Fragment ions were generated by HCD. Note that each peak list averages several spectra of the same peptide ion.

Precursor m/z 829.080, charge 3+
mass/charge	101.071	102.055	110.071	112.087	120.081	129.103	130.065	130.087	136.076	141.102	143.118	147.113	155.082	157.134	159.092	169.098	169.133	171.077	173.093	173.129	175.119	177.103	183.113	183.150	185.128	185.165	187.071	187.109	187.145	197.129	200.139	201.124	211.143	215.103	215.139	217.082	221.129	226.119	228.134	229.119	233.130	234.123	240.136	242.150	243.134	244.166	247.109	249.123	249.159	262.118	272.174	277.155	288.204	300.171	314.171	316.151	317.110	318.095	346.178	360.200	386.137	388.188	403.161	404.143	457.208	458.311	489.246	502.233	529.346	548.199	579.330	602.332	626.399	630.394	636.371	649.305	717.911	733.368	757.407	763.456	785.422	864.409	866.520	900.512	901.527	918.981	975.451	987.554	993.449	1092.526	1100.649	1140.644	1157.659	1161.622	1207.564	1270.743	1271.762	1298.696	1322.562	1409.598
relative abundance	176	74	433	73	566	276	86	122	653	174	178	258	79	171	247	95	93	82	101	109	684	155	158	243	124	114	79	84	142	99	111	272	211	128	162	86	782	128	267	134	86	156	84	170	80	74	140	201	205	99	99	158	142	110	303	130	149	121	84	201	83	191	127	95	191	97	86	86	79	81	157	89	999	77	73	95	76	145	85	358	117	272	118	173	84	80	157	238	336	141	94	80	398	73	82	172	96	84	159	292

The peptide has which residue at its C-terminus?
Arginine, symbol R.

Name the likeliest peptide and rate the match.
Q(-17.03)YLNFSSNDYLGLSHHPQIIR
P(correct): 99%
Alternatives: none close

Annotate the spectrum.
175.119 is y1 | 288.204 is y2 | 529.346 is y4 | 626.399 is y5 | 763.456 is y6 | 900.512 is y7 | 987.554 is y8 | 1100.649 is y9 | 1157.659 is y10 | 579.330 is y10^2 | 1270.743 is y11 | 918.981 is y16^2 | 388.188 is b3 | 502.233 is b4 | 649.305 is b5 | 1140.644 is y10-NH3 | 247.109 is a2 | 360.200 is a3 | 317.110 is internal SND | 404.143 is internal SSND | 101.071 is imm Q | 110.071 is imm H | 112.087 is imm R-NH3 | 120.081 is imm F | 136.076 is imm Y | 901.527 is y7 13C | 1271.762 is y11 13C

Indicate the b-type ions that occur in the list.
b3, b4 and b5.

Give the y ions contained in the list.
y1, y2, y4, y5, y6, y7, y8, y9, y10, y11 and y16.